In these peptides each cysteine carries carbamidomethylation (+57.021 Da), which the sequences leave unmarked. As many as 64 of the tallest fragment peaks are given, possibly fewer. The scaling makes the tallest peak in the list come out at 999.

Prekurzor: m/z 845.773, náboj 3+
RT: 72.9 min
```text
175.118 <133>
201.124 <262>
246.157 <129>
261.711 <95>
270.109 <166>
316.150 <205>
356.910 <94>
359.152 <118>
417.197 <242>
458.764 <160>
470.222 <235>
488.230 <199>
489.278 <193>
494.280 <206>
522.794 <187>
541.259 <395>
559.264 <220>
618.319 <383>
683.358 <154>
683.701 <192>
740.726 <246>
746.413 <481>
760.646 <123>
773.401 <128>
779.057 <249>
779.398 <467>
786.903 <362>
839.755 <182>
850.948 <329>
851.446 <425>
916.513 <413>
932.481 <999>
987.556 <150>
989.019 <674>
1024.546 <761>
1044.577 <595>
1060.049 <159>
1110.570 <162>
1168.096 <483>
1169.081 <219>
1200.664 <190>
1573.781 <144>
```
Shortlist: {"SIDTAAIYKNEEGVGAGIKESGVAR": "99%"}
Modified residues: none
Molecular formula: C108H179N31O39
Calculated mass: 2534.2976 Da
Matched intensity: 82%
Neutral mass: 2534.297 Da
Fragment assignments:
- 175.118: y1
- 201.124: b2
- 246.157: y2
- 316.150: b3
- 417.197: b4
- 458.764: y9(2+)
- 470.222: b5-H2O
- 488.230: b5
- 489.278: y5
- 494.280: y10(2+)
- 522.794: y11(2+)
- 541.259: b6-H2O
- 559.264: b6
- 618.319: y6
- 740.726: y22(3+)
- 746.413: y7
- 786.903: y16(2+)
- 839.755: p-H2O(3+)
- 850.948: y17(2+)
- 851.446: y17(2+) 13C
- 916.513: y9
- 932.481: y18(2+)
- 987.556: y10
- 989.019: y19(2+)
- 1024.546: y20(2+)
- 1044.577: y11
- 1060.049: y21(2+)
- 1110.570: y22(2+)
- 1168.096: y23(2+)
- 1200.664: y13

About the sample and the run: Taxonomy: Bacillus atrophaeus ATCC 9372. Experimental condition: strain: ATCC 9372; material: spores; extract: SDS-PAGE single band, trypsin digest. The digesting enzyme was trypsin. Data were collected on Q Exactive HF.